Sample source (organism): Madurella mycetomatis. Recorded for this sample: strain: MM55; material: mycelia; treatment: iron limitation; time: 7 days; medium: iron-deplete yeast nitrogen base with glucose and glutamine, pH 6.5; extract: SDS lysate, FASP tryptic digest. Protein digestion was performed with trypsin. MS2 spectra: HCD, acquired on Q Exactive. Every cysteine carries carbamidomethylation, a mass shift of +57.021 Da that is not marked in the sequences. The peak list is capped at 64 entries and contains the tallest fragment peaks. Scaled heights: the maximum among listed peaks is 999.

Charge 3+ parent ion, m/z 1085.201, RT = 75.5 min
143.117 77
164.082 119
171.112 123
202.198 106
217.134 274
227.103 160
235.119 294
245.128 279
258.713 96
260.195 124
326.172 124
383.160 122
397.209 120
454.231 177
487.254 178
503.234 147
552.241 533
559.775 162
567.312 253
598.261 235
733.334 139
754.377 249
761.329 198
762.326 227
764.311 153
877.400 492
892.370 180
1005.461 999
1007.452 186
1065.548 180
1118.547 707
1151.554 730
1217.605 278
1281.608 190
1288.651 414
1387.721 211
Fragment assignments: 260.195 = y2 +LK, 754.377 = y6, 1151.554 = y9 +PHY, 552.241 = b5, 877.400 = b8 +PEV, 1005.461 = b9 +Q, 503.234 = b9^2, 1118.547 = b10 +I, 559.775 = b10^2, 1217.605 = b11 +V, 1288.651 = b12 +A, 1387.721 = b13 +V, 143.117 = internal AV-28, 171.112 = internal AV, 217.134 = internal PF-28, 227.103 = internal PE, 235.119 = internal HP, 245.128 = internal PF, 326.172 = internal PEV, 454.231 = internal PEVQ, 487.254 = internal PFIE, 567.312 = internal PEVQI, 598.261 = internal PHYAE
Best candidate: N[Deamidated]AVEHPEVQIVAVNDPFIEPHYAEYMLK, probability 85%
Mods: deamidation on N1
Molecular formula: C149H221N35O45S
Intensity explained: 78%
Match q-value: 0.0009
Protein: Glyceraldehyde-3-phosphate dehydrogenase (MMYC01_202119, G0Z838)
Residues: 20-47
Taxon: Madurella mycetomatis
Order not fixed by the main ion series: N1-H5, P6-V8, N14-E19, P20-Y22, A23-M26, L27-K28